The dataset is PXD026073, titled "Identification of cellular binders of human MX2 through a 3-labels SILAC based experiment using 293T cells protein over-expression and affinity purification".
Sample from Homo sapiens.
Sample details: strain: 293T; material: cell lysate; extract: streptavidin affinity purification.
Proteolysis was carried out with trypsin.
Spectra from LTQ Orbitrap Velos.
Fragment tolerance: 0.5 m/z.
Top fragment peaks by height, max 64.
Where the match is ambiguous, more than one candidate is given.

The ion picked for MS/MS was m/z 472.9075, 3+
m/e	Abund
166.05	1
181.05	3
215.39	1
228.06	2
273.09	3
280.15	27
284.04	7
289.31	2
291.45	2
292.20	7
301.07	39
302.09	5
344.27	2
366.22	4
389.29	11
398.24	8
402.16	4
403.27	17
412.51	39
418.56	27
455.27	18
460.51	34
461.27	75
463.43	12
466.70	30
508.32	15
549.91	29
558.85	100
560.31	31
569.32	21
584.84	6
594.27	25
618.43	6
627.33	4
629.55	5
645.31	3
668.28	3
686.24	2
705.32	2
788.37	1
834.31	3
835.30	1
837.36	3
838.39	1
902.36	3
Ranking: {"YHTINGHNAEVR[+6.0201]": 0.99}
PTMs: a heavy SILAC label on R12; Elemental formula: C54[13C]6H91N21O19; Calculated mass: 1415.7001 Da; Error: +0.4 ppm; Intensity explained: 62%; Bonds covered: 9 of 11; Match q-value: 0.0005; Protein match: Heterogeneous nuclear ribonucleoproteins A2/B1 (HNRNPA2B1, P22626); Species: Homo sapiens; Order not fixed by the main ion series: N8-E10
Fragment annotation: 181.05: y1; 273.09: a2; 280.15: y2; 301.07: b2; 366.22: y6(2+); 402.16: b3; 403.27: b7-18(2+); 418.56: y11(3+); 460.51: b8-18(2+) or b8-17(2+); 508.32: y9(2+); 549.91: y10-18(2+); 558.85: y10(2+); 560.31: b10-18(2+); 569.32: b10(2+); 594.27: y5; 618.43: y11-18(2+); 627.33: y11(2+); 668.28: b6-18; 686.24: b6; 788.37: y7; 902.36: y8